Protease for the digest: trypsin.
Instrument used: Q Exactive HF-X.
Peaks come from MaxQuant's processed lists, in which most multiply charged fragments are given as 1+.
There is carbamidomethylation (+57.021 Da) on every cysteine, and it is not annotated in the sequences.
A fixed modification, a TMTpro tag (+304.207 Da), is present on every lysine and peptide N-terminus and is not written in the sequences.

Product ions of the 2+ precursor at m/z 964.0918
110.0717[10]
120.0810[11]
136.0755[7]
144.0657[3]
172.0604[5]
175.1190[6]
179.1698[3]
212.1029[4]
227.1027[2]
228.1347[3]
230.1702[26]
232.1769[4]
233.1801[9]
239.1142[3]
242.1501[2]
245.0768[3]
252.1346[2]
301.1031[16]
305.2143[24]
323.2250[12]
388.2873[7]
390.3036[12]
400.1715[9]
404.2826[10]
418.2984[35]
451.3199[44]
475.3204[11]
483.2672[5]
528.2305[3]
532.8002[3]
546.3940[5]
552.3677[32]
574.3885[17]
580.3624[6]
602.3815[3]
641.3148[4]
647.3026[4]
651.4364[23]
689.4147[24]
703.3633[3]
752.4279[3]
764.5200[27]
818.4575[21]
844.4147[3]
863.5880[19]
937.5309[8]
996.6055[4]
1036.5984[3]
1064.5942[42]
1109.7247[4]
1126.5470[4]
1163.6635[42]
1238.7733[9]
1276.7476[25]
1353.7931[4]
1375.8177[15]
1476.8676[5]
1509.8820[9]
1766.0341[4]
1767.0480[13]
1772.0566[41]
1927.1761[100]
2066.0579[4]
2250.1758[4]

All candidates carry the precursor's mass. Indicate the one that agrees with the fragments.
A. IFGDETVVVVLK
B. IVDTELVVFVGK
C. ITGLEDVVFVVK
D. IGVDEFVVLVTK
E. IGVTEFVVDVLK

D; IGVDEFVVLVTK.

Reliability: 0.99
Fragment assignments:
1927.1761 prec
451.3199 y1
1163.6635 b8
1064.5942 b7
418.2984 b1
552.3677 y2
764.5200 y4
1276.7476 b9
689.4147 b4
305.2143 tag ion
651.4364 y3
818.4575 b5
863.5880 y5
574.3885 b3
1375.8177 b10
390.3036 a1
475.3204 b2
120.0810 imm. F
1238.7733 y8
1509.8820 y11
1476.8676 b11
546.3940 a3
1109.7247 y7
1353.7931 y9
1036.5984 a7
245.0768 int. DE